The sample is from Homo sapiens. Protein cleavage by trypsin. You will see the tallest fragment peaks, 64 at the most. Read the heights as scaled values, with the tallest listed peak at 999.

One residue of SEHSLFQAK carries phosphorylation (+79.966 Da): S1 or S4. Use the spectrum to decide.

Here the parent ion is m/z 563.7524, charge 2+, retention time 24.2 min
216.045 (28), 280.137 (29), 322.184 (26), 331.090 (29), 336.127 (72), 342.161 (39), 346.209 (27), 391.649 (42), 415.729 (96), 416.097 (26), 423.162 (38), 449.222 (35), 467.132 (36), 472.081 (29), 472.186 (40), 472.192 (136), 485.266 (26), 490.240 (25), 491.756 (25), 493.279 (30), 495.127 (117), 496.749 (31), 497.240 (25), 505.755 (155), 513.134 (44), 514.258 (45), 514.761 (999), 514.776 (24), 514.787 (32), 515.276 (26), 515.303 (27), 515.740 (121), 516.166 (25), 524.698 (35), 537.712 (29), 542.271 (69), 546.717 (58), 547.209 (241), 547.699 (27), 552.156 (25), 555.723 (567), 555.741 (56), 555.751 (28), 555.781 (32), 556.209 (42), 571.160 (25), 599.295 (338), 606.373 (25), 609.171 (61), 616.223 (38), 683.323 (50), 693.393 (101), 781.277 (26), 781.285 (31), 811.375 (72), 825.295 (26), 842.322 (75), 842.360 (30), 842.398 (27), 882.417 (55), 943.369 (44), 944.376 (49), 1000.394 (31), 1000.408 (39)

Looking at y7 2+ at 415.729 and y6 at 693.393, the match is with S1, not with S4. Localized to S1: S(+79.97)EHSLFQAK.

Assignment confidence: 99%
Marked peaks:
- b3-H3PO4, 336.127
- b6-H3PO4 2+, 342.161
- y3, 346.209
- y7 2+, 415.729
- b3-H2O, 416.097
- b4-H3PO4, 423.162
- y4, 493.279
- precursor-H3PO4 2+, 514.761
- y5, 606.373
- b5-H2O, 616.223
- b6-H3PO4, 683.323
- y6, 693.393
- b6, 781.285
- b7-H3PO4, 811.375
- b8-H3PO4, 882.417